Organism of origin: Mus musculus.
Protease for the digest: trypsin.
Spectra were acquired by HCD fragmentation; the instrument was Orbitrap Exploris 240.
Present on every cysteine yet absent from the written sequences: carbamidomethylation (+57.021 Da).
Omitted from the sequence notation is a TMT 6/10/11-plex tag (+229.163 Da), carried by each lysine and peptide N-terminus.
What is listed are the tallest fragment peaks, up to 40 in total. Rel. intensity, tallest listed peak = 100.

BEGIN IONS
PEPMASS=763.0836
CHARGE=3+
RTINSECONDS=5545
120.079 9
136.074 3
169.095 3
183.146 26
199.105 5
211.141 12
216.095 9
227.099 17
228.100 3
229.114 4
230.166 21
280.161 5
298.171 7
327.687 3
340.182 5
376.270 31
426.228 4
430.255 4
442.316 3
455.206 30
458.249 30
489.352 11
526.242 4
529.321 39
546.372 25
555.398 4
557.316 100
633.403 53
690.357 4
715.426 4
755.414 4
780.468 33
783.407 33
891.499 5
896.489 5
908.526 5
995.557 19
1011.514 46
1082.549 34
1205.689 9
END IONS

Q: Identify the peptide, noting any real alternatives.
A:
  GGNVPQ[+0.9840]LDAPISQFSGLK 99%

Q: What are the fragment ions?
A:
m/z 557.32: b4
m/z 633.40: y4
m/z 1011.51: b8
m/z 529.32: a4
m/z 1082.55: b9
m/z 783.41: b6
m/z 780.47: y5
m/z 376.27: y1
m/z 458.25: b3
m/z 455.21: PQ[+0.9840]LD internal
m/z 183.15: PI-28 internal
m/z 546.37: y3
m/z 230.17: whole tag
m/z 995.56: y7
m/z 227.10: PQ[+0.9840] internal
m/z 211.14: PI internal
m/z 489.35: y2
m/z 1205.69: y9
m/z 120.08: immonium F
m/z 216.10: SQ internal
m/z 298.17: PIS internal
m/z 896.49: b7
m/z 199.11: PQ[+0.9840]-28 internal
m/z 891.50: y6-17
m/z 908.53: y6
m/z 280.16: PIS-18 internal
m/z 340.18: PQ[+0.9840]L internal
m/z 426.23: PISQ internal
m/z 526.24: PQ[+0.9840]LDA internal
m/z 755.41: a6
m/z 229.11: LD internal
m/z 430.26: a3
m/z 169.10: AP internal
m/z 228.10: PQ[+0.9840] internal M+1

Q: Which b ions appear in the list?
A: b3, b4, b6, b7, b8 and b9.

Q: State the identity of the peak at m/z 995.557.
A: You are looking at y7 at m/z 995.557, which corresponds to the last 7 residues (SQFSGLK), charge 1+.

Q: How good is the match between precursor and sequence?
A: Error -14.7 ppm vs. calculated m/z 763.0948.